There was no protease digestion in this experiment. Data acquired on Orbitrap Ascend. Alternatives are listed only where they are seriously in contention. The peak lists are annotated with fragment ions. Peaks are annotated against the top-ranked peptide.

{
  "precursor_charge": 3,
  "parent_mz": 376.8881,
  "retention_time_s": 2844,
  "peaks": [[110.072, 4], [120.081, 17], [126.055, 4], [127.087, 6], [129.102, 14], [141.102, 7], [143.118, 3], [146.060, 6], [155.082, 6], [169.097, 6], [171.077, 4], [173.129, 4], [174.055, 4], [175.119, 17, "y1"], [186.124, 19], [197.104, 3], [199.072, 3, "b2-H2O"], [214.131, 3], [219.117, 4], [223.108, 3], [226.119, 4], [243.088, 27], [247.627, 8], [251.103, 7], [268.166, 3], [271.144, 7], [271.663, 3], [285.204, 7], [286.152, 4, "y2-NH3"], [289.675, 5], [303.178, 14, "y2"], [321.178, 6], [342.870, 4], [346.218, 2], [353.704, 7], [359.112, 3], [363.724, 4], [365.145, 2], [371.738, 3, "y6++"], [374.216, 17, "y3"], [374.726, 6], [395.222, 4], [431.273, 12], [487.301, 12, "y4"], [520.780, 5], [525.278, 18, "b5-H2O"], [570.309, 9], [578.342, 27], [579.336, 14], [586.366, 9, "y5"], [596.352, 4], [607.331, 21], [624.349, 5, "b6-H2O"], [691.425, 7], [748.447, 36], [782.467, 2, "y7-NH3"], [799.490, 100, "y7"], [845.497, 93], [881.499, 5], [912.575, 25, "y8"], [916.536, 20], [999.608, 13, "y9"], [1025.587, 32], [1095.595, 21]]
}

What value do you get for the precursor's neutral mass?
From (m/z − 1.00728) × 3 we get 1127.642 Da.

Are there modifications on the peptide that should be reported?
None to report.

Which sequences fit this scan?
{"ESIGRVLAQR": "99%"}
Likely also present: NVAPGIFKQR (3+, m/z 377.22): y3 = 431.273; y4 = 578.342; y5 = 691.425; y6 = 748.447; y7 = 845.497; y8 = 916.536